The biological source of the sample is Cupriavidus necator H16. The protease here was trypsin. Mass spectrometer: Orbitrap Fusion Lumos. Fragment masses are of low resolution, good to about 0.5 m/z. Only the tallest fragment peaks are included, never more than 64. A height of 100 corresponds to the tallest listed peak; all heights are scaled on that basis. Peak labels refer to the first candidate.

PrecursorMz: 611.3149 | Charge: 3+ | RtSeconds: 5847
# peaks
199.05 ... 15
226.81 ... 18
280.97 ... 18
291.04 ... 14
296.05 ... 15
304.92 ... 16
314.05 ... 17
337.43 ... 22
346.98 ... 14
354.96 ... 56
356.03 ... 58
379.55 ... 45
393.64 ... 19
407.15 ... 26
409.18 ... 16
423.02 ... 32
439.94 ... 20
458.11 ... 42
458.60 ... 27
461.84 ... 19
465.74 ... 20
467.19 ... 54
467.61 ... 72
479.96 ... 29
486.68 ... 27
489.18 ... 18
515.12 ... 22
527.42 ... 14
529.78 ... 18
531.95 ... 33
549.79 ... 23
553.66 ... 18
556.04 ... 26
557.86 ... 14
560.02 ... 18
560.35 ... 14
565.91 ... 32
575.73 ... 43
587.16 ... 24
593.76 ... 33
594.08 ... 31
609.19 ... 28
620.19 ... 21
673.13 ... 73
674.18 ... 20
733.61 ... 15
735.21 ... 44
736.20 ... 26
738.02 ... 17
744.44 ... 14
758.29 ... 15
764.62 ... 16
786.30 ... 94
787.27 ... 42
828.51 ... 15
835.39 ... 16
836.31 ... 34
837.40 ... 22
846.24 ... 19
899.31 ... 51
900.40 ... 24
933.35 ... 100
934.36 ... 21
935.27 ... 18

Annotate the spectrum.
346.98 = y3 +LSK; 620.19 = y6 +GSE; 735.21 = y7 +D; 836.31 = y8 +T; 933.35 = y9 +P; 467.61 = y9(2+); 423.02 = b3 +M[Oxidation]FQ; 560.02 = b4 +H; 673.13 = b5 +I; 786.30 = b6 +L; 393.64 = b6(2+); 899.31 = b7 +L; 758.29 = a6; 674.18 = b5 M+1; 736.20 = y7 M+1; 787.27 = b6 M+1; 837.40 = y8 M+1; 900.40 = b7 M+1; 934.36 = y9 M+1

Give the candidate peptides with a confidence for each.
M[Oxidation]FQHILLPTDGSELSK
Conf.: near certain
Close rivals: none close

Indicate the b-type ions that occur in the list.
b3, b4, b5, b6 and b7.

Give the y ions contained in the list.
y3, y6, y7, y8 and y9.

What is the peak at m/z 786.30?
The signal at m/z 786.30 corresponds to b6, namely the first 6 residues (MFQHIL), charge 1+.

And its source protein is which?
Universal stress protein (H16_A2220, Q0K9K4), residues 1 to 16.